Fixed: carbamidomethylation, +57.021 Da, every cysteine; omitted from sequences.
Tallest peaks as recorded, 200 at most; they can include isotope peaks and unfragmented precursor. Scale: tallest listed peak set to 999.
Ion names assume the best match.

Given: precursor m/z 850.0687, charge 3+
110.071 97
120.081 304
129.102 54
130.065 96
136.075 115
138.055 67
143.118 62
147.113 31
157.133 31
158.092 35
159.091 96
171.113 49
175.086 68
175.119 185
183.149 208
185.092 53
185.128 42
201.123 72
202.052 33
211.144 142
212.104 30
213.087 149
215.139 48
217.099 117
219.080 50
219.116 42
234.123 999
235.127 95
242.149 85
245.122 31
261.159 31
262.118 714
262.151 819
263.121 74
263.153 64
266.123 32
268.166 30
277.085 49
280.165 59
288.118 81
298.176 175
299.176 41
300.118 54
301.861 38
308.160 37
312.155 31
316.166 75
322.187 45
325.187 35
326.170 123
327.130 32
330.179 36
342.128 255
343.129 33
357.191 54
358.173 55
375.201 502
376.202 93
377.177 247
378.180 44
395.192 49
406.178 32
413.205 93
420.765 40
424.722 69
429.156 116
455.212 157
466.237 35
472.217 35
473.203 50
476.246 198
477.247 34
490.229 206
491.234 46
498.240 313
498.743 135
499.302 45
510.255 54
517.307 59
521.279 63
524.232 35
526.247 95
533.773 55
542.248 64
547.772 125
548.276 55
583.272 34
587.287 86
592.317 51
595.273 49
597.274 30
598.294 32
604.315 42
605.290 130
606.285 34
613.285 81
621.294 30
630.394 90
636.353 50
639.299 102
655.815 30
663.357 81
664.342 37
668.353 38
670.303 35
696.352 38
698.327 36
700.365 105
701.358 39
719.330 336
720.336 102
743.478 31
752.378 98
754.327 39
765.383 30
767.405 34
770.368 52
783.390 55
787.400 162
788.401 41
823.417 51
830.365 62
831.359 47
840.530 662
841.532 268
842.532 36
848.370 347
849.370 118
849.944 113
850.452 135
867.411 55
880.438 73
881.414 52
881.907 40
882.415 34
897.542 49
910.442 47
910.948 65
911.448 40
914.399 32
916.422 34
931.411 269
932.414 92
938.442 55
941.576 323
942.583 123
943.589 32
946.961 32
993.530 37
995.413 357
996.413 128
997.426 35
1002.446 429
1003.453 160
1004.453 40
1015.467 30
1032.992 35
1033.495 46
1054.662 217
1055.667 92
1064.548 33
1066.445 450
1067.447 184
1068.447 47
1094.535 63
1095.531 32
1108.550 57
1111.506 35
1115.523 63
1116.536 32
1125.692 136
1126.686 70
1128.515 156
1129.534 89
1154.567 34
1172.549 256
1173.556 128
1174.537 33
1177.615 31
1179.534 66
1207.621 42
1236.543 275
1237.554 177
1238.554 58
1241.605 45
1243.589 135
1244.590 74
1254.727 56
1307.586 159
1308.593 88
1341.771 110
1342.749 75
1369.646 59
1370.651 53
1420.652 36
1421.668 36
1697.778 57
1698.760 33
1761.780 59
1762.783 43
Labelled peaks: y1 +R at 175.12, y2 +S at 262.15, y3 +D at 377.18, y4 +V at 476.25, y5 +E at 605.29, y6 +N at 719.33, y7 +E at 848.37, y8 +M(+15.99) at 995.41, y9 +A at 1066.45, y10 +L at 1179.53, y11 +G at 1236.54, y12 +A at 1307.59, y13 +L at 1420.65, y16 +PDE at 1761.78, y16++ at 881.41, b2 +NF at 262.12, b3 +I at 375.20, b4 +D at 490.23, b5 +P at 587.29, b6 +I at 700.37, b7 +S at 787.40, b10 +PDE at 1128.52, b11 +L at 1241.61, b13 +AG at 1369.65, y1-NH3 at 158.09, y2-NH3 at 245.12, y7-H2O at 830.37, y8-CH4SO at 931.41, y9-CH4SO at 1002.45, y10-CH4SO at 1115.52, y11-CH4SO at 1172.55, y12-CH4SO at 1243.59, b3-H2O at 357.19, b3-NH3 at 358.17, b4-H2O at 472.22, b4-NH3 at 473.20, b7-NH3 at 770.37, b8-NH3 at 867.41, b10-NH3 at 1111.51, a2 at 234.12, GL-CO internal at 143.12, LA-CO internal at 157.13, GL internal at 171.11, PI-CO internal at 183.15, SP internal at 185.09, LA internal at 185.13, IS internal at 201.12, PI internal at 211.14, DP internal at 213.09, AM(+15.99) internal at 219.08, LAG internal at 242.15, FI internal at 261.16, M(+15.99)E internal at 277.09, PIS-H2O internal at 280.17, PIS internal at 298.18, SPD internal at 300.12, IDP internal at 326.17, PDE internal at 342.13, DPIS internal at 413.21, PDEL internal at 455.21, PISPD internal at 510.26, PDELA internal at 526.25, PDELAG internal at 583.27, PISPDE internal at 639.30, F immonium at 120.08, a2 M+1 at 235.13, b2 M+1 at 263.12, y2 M+1 at 263.15, PIS internal M+1 at 299.18, PDE internal M+1 at 343.13, b3 M+1 at 376.20, y3 M+1 at 378.18, y4 M+1 at 477.25, b4 M+1 at 491.23, y6 M+1 at 720.34, b7 M+1 at 788.40, y7 M+1 at 849.37, y8-CH4SO M+1 at 932.41, y8 M+1 at 996.41, y9-CH4SO M+1 at 1003.45, y9-CH4SO M+2 at 1004.45, y9 M+1 at 1067.45, y9 M+2 at 1068.45, y10-CH4SO M+1 at 1116.54, y11-CH4SO M+1 at 1173.56, y11 M+1 at 1237.55, y11 M+2 at 1238.55, y12-CH4SO M+1 at 1244.59, y12 M+1 at 1308.59, b13 M+1 at 1370.65, y16 M+1 at 1762.78
Likeliest peptide: NFIDPISPDELAGLAM(+15.99)ENEVDSR
Certainty: 0.99
PTMs: oxidation on M16
Calculated monoisotopic mass: 2547.1799 Da
Cleavages seen: 19 of 22
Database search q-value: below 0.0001
Order not shown by the fragments: N1-F2, P8-E10

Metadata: Proteins were subjected to digestion with trypsin. Instrument: Q Exactive (fragmentation by HCD).